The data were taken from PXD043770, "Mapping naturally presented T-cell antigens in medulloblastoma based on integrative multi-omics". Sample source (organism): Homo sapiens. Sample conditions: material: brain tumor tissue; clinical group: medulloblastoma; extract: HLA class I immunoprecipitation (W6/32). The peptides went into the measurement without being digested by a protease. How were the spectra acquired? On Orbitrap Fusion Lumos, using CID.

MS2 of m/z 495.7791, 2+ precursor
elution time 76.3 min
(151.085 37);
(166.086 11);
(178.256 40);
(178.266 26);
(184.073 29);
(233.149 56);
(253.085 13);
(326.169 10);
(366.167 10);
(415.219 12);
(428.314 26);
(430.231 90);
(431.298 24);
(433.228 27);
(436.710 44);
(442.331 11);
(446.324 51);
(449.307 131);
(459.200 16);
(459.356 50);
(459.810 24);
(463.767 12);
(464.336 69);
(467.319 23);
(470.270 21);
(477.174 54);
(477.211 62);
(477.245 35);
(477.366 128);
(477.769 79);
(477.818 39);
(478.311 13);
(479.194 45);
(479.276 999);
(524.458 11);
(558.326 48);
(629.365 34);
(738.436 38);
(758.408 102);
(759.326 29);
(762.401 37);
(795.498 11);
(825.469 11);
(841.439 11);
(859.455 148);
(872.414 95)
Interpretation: IPAYLAETL
Posterior probability: 99%
Mods: none; Error: +0.3 ppm; Share of listed intensity explained: 16%; From protein: Annexin A5 (ANXA5, P08758); Residues: 247-255; Taxon: Homo sapiens; Observed mass: 989.544 Da; Order taken from the database: I1-L5
Ion assignments:
233.149: y2
415.219: y4-H2O
433.228: y4
558.326: b5
629.365: b6
758.408: b7
762.401: y7-H2O
841.439: b8-H2O
859.455: b8